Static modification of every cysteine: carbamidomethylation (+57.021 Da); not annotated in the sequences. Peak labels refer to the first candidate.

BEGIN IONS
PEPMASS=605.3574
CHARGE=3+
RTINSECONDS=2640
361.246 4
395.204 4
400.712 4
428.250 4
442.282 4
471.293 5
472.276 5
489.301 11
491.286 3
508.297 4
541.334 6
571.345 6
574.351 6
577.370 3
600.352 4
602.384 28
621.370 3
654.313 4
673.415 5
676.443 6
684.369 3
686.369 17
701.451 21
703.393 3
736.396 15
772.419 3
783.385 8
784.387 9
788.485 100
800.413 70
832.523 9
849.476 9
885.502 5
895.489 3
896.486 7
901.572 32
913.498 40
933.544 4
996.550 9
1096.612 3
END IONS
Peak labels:
361.246 → y3 +LTK
489.301 → y4 +Q
602.384 → y5 +L
701.451 → y6 +V
788.485 → y7 +S
901.572 → y8 +L
571.345 → b5
686.369 → b6 +D
800.413 → b7 +N
400.712 → b7++
913.498 → b8 +I
471.293 → y4-H2O
472.276 → y4-NH3
442.282 → y8-H2O++
783.385 → b7-NH3
895.489 → b8-H2O
772.419 → a7
885.502 → a8
428.250 → internal-NILS
Proposed peptide: KLSIEDNILSVLQLTK (very high)
Modified residues: none
Elemental formula: C81H144N20O26
Error: -3.1 ppm
Backbone bonds with an ion: 9 of 15
Source protein: ABC transporter-like protein (lptB_1, A0A1G5JCM5)
Position in protein: 91-106
Residues whose order the peaks leave open: K1-E5, L14-K16
Probable co-eluting peptide: DVFIDLLGYR, charge 2, m/z 605.82; its peaks: y3 395.204, y5 621.370, y6 736.396, y7 849.476, y8 996.550

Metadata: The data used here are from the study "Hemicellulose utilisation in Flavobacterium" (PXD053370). Sample organism: Flavobacterium sp. F52. The proteins were cleaved with trypsin. Spectrometer: Orbitrap Fusion.